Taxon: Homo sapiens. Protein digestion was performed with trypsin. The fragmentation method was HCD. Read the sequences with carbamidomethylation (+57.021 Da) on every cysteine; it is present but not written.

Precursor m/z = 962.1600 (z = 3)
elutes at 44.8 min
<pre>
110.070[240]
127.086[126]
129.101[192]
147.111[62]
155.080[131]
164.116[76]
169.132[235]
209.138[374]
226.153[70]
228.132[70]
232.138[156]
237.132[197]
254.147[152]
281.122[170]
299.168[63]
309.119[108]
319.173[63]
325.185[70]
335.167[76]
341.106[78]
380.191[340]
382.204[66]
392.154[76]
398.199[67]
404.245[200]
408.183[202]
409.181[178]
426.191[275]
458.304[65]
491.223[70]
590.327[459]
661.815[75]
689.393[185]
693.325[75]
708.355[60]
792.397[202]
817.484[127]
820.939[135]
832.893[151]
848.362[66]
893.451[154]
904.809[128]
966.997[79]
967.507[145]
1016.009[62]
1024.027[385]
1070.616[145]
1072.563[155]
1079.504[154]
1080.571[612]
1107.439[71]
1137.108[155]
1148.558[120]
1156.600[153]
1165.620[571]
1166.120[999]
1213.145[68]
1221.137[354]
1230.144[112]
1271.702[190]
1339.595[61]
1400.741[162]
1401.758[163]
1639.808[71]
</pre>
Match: GDGPVQ[Deamidated]GIINFEQKESNGPVKVWGSIK
Probability correct: 0.75
Runners-up: GDGPVQGIINFEQKESNGPVKVWGSIK picked at isotope +1 - 0.20
The extra dalton could be deamidation or an isotope peak.
Protein: Superoxide dismutase [Cu-Zn] (SOD1, P00441)
Residues: 11-37
Peak annotations, assuming the first: 127.086 (int(GP-CO)), 129.101 (y1-H2O), 147.111 (y1), 155.080 (int(GP)), 228.132 (int(IN)), 254.147 (int(GPV)), 309.119 (b4-H2O), 398.199 (a5), 404.245 (y4), 408.183 (b5-H2O), 426.191 (b5), 590.327 (y5), 689.393 (y6), 817.484 (y7), 904.809 (y25+++), 966.997 (y17++), 967.507 (y17++ M+1), 1024.027 (y18++), 1070.616 (y10), 1080.571 (y19++), 1137.108 (y20++), 1156.600 (y21-H2O++), 1165.620 (y21++), 1166.120 (y21++ M+1), 1221.137 (y22-H2O++), 1230.144 (y22++), 1271.702 (y12), 1339.595 (b13-NH3), 1400.741 (y13)